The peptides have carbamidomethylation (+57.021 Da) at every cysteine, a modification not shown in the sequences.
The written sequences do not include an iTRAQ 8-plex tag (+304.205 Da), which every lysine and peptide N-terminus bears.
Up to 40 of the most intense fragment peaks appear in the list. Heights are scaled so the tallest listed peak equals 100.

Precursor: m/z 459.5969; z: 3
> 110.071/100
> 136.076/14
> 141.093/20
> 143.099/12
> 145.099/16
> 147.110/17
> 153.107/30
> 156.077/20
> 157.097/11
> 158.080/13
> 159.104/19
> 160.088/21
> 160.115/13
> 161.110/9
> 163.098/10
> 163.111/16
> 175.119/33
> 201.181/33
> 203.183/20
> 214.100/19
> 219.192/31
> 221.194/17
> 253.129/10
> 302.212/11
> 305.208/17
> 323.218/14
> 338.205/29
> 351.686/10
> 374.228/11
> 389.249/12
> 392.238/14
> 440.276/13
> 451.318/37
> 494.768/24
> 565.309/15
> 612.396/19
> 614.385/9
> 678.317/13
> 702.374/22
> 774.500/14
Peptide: VRDPTDITR
Confidence: good, 90%
Runners-up: nothing close
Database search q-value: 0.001 | Protein match: Chitin-binding type-2 domain-containing protein (C7M84_011140, A0A3R7M1R6) | Residues: 34-42 | Taxon: Penaeus vannamei
Ion assignments:
175.119,y(1)
338.205,b(3)++
494.768,b(6)++
702.374,y(6)
305.208,tag ion
389.249,y(3)
351.686,y(6)++

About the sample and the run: Organism of origin: Penaeus vannamei. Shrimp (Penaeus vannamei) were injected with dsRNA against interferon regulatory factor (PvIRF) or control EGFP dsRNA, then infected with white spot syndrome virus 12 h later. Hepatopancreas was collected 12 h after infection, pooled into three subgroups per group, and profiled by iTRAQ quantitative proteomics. Sample conditions: material: hepatopancreas; treatment: white spot syndrome virus infection; time: 12 h post infection. Protease: trypsin. Data acquired on Q Exactive HF.